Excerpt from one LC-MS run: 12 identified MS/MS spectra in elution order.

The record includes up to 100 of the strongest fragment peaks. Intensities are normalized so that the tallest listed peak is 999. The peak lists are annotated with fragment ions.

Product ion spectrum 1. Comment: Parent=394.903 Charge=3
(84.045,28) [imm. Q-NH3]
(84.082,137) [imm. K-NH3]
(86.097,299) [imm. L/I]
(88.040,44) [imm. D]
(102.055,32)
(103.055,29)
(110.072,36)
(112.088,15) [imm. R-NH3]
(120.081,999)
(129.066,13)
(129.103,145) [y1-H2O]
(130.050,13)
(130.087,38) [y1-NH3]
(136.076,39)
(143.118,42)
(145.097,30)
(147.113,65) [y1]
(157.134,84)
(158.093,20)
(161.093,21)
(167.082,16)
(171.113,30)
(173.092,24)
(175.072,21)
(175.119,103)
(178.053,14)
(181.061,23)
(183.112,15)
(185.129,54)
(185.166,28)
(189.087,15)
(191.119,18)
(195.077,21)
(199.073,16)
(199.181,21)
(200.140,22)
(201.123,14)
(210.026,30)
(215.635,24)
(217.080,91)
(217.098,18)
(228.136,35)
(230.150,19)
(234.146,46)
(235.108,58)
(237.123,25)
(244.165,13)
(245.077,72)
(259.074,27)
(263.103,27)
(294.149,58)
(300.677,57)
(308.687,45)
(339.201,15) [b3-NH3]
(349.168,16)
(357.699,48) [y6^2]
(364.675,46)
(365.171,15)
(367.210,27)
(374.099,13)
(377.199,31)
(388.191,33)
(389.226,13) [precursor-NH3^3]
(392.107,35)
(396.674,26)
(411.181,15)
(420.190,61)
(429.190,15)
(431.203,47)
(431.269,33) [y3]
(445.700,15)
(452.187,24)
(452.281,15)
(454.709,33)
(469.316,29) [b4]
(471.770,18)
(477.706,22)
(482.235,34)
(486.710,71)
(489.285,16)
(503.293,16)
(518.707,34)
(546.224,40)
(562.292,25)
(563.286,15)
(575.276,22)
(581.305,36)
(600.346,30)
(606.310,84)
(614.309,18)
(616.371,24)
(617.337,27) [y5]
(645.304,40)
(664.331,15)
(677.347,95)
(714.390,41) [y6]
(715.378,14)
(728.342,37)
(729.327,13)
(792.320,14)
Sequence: KLNLPADQRK (good)

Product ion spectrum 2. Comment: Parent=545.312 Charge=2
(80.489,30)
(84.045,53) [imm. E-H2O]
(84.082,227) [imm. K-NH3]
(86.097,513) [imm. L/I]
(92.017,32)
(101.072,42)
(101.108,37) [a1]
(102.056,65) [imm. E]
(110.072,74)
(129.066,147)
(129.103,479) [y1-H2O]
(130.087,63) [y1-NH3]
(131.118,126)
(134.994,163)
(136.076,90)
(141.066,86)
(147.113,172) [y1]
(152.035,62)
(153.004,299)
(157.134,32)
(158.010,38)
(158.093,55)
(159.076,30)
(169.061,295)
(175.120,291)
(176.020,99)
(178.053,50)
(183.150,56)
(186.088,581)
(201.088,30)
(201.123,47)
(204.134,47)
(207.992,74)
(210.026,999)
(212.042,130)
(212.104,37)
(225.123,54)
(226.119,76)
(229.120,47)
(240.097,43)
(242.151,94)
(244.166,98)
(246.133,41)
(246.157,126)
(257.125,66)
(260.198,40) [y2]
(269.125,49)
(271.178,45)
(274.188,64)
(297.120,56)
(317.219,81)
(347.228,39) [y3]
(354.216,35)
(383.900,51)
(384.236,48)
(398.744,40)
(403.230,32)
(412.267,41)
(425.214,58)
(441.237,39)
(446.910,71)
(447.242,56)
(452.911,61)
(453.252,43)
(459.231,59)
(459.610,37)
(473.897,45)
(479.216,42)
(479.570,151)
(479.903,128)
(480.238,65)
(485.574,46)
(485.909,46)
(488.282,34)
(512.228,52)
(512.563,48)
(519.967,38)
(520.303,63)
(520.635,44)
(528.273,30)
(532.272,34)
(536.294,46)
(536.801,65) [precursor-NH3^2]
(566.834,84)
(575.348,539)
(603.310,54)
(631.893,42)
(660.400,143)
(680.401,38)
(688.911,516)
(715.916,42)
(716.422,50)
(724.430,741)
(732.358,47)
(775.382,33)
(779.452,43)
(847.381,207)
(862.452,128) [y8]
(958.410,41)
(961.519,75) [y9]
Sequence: KVDETVASIK (good)

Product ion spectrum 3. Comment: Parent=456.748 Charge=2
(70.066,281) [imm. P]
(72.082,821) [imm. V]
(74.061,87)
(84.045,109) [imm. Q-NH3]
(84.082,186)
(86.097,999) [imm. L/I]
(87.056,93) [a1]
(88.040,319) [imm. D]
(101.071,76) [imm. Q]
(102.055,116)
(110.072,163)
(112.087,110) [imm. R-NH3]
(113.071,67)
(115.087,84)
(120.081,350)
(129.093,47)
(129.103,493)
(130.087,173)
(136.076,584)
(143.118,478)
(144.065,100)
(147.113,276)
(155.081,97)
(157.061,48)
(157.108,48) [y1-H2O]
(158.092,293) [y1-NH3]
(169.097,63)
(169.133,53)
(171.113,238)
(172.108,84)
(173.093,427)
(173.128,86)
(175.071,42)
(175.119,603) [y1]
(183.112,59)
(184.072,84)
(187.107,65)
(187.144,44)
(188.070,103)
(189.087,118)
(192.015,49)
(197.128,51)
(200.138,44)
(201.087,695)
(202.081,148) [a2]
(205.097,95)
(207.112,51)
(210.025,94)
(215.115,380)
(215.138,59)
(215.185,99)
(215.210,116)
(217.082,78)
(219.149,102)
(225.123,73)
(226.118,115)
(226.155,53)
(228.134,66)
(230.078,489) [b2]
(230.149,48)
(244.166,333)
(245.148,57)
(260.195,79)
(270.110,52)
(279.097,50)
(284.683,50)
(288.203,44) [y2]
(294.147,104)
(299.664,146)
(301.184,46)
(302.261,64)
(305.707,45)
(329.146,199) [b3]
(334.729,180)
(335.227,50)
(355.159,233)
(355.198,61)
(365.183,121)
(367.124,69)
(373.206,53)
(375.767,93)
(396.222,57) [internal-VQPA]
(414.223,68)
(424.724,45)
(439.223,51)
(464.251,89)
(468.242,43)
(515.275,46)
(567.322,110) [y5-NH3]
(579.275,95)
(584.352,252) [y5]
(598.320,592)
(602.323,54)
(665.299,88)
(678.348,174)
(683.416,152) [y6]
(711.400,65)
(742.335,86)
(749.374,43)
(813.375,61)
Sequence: NDVQPALR (good)

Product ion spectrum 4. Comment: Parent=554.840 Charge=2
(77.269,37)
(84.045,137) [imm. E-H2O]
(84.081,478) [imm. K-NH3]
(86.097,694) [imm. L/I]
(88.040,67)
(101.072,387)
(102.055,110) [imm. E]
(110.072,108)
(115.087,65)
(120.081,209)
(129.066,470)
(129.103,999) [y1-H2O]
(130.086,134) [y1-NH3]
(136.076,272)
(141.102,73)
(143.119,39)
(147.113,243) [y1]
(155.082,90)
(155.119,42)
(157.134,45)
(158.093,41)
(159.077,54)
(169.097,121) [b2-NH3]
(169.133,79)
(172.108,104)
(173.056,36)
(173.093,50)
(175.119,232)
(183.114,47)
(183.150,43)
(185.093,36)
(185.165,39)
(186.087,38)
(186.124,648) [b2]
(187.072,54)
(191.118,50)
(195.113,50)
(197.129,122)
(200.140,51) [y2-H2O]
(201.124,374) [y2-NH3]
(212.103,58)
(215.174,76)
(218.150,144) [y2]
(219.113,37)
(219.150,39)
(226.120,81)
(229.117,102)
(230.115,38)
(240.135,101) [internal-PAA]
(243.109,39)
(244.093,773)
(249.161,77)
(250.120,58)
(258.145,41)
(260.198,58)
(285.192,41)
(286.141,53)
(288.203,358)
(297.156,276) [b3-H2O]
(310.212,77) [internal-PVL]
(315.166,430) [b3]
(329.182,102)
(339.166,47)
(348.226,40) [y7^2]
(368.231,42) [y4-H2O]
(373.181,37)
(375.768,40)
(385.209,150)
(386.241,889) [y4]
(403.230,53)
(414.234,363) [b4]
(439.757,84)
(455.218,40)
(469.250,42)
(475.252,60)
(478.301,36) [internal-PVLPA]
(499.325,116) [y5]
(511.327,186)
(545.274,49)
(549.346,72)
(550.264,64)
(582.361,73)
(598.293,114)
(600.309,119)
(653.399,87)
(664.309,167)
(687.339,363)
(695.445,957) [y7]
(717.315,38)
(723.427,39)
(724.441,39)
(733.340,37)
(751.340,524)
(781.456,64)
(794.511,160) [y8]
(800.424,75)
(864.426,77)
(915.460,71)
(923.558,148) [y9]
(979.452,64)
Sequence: GKEVPVLPAAK (firm)

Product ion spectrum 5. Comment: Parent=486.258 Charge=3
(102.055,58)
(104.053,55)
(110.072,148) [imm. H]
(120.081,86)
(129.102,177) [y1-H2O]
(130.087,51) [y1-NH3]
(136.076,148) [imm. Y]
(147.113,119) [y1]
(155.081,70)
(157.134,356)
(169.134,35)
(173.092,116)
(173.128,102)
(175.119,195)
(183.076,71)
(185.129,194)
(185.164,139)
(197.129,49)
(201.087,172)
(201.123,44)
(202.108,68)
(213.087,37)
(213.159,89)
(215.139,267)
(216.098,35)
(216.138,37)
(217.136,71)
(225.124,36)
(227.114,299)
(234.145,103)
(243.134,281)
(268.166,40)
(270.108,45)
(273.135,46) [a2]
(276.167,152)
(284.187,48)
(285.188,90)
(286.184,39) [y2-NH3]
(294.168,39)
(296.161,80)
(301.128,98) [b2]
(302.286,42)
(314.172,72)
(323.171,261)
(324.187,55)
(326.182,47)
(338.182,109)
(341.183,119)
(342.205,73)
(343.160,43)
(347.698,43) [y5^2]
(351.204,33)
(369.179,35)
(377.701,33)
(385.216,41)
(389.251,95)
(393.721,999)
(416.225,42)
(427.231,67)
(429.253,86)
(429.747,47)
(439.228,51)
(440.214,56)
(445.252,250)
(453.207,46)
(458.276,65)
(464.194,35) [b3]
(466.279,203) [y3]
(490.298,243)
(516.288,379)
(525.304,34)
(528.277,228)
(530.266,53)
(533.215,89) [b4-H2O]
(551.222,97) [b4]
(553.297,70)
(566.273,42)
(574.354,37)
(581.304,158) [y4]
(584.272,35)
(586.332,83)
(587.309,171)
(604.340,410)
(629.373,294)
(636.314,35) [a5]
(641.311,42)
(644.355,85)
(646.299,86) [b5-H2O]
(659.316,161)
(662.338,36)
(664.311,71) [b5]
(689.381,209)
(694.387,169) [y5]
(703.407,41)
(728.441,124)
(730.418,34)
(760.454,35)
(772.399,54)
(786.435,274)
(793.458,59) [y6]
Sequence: HYYSIVIDYRK (good)
Looks chimeric with: ELVIAGAAAR (2+), giving y1 at 175.119, b2 at 243.134, b3 at 342.205, y5 at 445.252, y6 at 516.288, y7 at 629.373, y8 at 728.441

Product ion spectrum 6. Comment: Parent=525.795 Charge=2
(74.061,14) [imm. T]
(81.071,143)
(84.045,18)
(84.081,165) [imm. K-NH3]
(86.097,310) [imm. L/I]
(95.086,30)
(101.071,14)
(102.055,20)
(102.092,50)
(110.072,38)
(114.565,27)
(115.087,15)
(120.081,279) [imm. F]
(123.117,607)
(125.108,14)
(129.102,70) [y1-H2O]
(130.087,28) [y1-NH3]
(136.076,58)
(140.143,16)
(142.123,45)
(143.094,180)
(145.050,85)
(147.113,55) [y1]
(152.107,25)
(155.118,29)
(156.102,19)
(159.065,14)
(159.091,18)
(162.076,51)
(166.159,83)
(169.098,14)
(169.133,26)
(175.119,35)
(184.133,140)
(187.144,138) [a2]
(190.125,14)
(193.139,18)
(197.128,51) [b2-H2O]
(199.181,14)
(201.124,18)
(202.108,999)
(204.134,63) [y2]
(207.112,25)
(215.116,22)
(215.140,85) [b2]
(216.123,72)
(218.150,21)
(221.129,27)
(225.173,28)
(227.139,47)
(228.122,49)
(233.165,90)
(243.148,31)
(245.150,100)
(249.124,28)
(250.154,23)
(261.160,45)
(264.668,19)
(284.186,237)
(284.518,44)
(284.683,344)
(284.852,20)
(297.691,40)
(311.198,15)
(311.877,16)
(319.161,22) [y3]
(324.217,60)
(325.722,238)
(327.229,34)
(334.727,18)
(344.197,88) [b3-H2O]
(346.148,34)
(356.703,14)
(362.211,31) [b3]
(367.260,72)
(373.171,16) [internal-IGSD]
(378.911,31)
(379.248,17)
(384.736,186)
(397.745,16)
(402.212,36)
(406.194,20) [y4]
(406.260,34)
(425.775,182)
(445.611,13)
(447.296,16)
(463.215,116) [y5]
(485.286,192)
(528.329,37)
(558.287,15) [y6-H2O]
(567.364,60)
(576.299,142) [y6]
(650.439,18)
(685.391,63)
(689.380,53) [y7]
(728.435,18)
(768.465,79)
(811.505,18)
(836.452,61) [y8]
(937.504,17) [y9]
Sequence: LTFIIGSDGK (firm)

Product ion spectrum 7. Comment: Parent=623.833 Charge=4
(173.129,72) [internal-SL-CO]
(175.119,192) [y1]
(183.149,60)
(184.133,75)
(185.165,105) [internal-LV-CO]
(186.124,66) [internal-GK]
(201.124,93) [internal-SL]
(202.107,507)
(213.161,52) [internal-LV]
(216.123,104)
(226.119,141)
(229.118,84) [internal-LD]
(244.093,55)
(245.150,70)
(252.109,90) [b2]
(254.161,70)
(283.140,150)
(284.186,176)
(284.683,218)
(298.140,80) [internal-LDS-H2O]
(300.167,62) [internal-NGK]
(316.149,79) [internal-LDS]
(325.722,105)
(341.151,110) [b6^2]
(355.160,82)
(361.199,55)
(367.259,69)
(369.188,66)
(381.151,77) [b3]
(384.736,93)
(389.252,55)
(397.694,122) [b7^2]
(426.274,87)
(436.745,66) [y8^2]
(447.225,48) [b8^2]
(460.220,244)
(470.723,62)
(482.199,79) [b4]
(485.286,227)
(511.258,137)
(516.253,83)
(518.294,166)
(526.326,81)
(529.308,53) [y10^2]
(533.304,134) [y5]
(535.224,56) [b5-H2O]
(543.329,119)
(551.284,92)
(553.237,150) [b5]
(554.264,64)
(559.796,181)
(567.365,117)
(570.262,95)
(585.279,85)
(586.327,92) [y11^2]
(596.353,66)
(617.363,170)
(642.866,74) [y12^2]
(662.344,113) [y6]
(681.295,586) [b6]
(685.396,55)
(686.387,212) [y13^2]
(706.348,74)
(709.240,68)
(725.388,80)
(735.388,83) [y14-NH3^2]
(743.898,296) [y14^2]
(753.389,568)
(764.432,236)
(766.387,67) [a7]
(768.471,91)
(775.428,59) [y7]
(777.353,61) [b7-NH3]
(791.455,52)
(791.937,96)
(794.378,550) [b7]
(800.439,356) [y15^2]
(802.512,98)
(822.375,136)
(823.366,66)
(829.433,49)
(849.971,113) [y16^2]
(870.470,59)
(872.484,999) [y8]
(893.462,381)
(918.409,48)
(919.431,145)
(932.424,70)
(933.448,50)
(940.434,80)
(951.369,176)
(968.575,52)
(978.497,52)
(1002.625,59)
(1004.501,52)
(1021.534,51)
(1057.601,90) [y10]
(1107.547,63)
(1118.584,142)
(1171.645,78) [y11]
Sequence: NHETAQLVLDSLNGKPIEGTSLR (firm)
Looks chimeric with: RPEQLEPQEFVELTR (3+), giving b2 at 254.161, y3 at 389.252, y4 at 518.294, y5 at 617.363, b6 at 753.389, y6 at 764.432, b8 at 978.497, y8 at 1021.534, b9 at 1107.547, y9 at 1118.584

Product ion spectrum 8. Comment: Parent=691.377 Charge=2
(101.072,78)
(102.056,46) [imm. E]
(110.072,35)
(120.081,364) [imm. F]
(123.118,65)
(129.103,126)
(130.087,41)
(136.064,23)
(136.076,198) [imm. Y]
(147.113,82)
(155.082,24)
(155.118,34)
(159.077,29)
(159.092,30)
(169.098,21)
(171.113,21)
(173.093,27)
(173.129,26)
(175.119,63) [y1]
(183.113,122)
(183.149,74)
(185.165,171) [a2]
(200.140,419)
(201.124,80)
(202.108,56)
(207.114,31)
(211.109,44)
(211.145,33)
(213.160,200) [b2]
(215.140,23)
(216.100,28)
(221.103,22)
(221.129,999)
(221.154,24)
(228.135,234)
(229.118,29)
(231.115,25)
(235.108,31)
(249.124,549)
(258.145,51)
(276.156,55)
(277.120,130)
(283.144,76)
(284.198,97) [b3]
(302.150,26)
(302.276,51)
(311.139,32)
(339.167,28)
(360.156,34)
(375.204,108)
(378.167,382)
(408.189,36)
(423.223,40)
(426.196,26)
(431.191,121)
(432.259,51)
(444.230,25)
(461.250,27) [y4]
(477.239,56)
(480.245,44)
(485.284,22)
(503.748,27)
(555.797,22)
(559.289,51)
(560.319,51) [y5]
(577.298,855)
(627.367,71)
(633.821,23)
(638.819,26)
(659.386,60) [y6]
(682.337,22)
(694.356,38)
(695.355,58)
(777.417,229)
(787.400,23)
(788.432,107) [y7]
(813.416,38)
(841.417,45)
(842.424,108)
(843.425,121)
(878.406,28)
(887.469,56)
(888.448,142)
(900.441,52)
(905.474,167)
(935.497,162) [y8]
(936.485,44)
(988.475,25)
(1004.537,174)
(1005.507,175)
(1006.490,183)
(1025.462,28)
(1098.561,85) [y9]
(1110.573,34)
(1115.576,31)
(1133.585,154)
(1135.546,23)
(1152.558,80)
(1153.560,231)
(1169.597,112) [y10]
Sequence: VLAYFEVVNTAR (firm)
Looks chimeric with: TFEVQSLPGFEK (2+), giving y1 at 147.113, b2 at 249.124, y2 at 276.156, b3 at 378.167, y3 at 423.223, b4 at 477.239, y4 at 480.245, y5 at 577.298, y7 at 777.417, y8 at 905.474, y9 at 1004.537, y10 at 1133.585

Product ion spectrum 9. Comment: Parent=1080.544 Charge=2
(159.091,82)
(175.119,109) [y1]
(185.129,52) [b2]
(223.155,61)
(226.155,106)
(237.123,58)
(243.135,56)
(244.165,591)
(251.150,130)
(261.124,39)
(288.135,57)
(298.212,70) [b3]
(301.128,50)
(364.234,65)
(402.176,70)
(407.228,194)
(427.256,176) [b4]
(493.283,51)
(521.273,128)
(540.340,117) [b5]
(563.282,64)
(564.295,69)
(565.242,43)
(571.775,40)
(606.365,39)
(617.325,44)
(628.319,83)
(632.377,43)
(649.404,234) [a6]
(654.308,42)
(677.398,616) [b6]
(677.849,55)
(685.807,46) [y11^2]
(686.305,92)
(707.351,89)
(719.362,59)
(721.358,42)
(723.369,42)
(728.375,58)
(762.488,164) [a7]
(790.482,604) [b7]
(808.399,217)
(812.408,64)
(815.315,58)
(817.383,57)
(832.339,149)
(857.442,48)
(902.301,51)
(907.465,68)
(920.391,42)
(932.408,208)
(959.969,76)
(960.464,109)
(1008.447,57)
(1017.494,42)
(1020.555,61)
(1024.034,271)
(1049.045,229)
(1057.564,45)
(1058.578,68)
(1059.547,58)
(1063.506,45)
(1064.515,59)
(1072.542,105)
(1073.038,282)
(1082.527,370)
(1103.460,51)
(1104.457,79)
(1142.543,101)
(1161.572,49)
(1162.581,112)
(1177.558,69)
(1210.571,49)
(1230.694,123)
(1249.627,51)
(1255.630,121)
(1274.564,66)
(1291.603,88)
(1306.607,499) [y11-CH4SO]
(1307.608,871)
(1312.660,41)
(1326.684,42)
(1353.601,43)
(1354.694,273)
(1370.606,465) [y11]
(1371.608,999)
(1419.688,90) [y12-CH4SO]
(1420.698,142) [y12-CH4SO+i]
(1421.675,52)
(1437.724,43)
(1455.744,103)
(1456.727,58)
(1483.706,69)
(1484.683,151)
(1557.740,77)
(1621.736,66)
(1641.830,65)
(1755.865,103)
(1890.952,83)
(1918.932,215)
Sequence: ALLELHLPPEEM[Oxidation]YQSFAR (good)

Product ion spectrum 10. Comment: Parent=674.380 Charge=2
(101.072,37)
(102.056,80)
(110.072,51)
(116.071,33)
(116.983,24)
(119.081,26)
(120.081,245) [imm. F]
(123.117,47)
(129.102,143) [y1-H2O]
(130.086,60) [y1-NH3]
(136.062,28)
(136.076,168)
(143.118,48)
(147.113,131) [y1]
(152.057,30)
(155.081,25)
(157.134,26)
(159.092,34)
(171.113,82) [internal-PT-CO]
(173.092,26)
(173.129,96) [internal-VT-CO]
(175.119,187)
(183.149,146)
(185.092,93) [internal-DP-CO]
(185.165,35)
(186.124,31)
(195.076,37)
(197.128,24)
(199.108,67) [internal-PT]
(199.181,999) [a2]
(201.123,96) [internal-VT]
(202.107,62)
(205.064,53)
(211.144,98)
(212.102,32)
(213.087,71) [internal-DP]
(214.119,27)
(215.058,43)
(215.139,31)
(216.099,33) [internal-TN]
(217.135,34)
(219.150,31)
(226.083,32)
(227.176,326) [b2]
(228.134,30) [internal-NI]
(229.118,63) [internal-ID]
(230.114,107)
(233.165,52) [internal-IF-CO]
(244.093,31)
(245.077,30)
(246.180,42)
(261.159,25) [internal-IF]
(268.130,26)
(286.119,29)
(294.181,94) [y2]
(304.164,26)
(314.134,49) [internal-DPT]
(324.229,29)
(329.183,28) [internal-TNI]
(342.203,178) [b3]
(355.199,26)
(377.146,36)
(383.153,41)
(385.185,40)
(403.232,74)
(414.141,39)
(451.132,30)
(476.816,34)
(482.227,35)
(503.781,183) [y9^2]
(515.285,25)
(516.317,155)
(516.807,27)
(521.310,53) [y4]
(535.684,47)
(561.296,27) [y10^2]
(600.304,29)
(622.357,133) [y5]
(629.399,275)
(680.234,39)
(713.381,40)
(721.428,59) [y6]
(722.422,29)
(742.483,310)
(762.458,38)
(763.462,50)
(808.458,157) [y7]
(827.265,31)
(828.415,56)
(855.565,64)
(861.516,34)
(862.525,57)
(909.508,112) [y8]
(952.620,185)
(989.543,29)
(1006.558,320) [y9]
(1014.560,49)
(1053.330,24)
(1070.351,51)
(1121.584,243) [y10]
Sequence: LIDPTSVTNIFK (firm)

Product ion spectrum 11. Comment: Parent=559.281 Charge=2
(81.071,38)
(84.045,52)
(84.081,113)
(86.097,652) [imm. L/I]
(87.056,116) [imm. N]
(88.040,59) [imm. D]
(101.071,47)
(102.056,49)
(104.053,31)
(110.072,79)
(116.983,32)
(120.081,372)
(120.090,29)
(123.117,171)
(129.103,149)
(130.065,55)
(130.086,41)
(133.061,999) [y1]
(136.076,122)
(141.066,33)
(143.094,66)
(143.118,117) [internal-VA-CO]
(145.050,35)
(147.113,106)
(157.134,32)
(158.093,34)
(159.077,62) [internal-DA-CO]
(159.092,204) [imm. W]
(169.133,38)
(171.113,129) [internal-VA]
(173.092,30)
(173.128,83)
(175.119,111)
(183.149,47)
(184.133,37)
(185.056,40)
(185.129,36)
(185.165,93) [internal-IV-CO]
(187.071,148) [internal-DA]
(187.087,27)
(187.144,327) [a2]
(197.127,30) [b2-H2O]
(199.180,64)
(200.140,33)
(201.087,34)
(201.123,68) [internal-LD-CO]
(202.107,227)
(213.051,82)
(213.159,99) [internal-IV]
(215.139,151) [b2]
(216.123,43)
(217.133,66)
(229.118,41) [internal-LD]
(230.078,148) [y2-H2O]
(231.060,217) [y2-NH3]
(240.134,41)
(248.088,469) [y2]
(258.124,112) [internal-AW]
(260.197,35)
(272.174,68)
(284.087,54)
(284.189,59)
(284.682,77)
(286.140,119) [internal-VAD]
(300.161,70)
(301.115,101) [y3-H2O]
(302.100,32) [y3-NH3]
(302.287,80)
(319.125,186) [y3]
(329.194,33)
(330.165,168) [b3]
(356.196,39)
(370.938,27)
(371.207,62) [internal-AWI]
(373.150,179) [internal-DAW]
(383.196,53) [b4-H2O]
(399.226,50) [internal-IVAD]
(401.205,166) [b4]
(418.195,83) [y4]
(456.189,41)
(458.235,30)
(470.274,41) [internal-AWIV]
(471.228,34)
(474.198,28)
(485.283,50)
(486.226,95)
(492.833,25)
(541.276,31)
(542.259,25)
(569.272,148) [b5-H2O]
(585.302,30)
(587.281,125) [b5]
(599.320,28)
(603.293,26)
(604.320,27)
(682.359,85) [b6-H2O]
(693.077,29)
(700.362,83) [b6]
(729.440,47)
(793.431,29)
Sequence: TLDAWIVADN (firm)

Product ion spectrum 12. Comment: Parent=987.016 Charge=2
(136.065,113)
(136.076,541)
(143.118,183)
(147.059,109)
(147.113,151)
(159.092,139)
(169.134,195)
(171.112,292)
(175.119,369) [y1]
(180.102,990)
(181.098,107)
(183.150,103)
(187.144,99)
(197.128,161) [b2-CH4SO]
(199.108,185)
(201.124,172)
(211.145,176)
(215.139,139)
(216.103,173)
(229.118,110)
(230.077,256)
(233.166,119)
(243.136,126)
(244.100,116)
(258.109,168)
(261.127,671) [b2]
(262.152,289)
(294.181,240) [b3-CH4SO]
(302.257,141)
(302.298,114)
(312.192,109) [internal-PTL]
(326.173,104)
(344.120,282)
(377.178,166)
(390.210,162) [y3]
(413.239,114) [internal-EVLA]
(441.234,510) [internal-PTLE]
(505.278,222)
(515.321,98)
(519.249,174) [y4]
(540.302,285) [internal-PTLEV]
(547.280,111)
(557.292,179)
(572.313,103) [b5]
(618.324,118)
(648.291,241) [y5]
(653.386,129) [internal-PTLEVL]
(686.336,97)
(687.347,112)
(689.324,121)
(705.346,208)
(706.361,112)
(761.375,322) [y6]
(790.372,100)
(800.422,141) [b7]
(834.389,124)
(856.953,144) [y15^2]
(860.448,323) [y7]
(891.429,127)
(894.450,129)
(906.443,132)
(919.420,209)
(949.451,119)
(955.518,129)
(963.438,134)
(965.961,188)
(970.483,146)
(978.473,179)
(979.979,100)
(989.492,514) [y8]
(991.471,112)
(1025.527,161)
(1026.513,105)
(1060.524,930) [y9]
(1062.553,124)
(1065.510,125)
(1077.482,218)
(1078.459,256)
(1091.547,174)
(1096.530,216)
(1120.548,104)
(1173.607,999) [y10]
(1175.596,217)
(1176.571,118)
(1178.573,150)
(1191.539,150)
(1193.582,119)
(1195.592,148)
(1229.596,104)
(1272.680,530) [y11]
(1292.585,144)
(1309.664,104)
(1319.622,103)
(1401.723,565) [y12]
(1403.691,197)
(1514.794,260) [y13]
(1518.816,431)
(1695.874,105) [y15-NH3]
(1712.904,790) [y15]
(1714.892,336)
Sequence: LM[Oxidation]PTLEVLAEVLEESQR (firm)

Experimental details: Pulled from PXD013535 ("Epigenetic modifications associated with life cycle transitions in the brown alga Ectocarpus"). Sample from Ectocarpus siliculosus. Experimental condition: strain: Ec32; material: histones from isolated nuclei; extract: acid-extracted histones, SDS-PAGE gel band, protease digest. Peptides were generated by digestion with trypsin. Peptides were fragmented with HCD and the spectra were recorded on Q Exactive HF-X.